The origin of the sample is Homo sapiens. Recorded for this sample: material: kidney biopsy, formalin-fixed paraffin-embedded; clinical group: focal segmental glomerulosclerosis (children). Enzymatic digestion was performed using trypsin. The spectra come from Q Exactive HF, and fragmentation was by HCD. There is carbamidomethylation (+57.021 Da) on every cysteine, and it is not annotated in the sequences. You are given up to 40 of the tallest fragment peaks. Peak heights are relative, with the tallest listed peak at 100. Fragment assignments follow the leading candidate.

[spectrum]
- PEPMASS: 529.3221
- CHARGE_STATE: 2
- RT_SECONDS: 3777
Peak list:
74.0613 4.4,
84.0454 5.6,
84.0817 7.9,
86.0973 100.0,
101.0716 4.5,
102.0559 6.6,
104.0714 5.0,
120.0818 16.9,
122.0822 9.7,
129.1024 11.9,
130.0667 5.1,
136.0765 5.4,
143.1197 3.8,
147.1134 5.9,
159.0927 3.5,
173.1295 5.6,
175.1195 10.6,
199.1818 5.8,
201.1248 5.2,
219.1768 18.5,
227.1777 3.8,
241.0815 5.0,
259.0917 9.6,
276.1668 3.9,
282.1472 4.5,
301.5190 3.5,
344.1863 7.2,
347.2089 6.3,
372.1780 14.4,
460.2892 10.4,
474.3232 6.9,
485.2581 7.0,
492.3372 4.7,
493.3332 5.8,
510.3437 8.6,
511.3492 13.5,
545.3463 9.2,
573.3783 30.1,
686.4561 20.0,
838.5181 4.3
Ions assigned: 74.06 [immonium T]; 84.05 [immonium E-H2O]; 86.10 [immonium L/I]; 102.06 [a1+]; 175.12 [y1+]; 199.18 [internal-II-CO]; 227.18 [internal-II]; 241.08 [b2-H2O+]; 259.09 [b2+]; 276.17 [y2+]; 344.19 [a3+]; 347.21 [y3+]; 372.18 [b3+]; 460.29 [y4+]; 485.26 [b4+]; 573.38 [y5+]; 686.46 [y6+]
Candidate: (+27.99)-TEIIILATR
Confidence: 90%
Modifications: formylation on the N-terminus
Elemental formula: C47H84N12O15
Calculated monoisotopic mass: 1056.6179 Da
Error: +11.1 ppm
Matched intensity: 60%
Cleavages seen: 7 of 8
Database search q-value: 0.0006
Source protein: Small ribosomal subunit protein uS3 (RPS3, P23396)
Location: 46-54
Taxon: Homo sapiens
Neutral mass: 1056.630 Da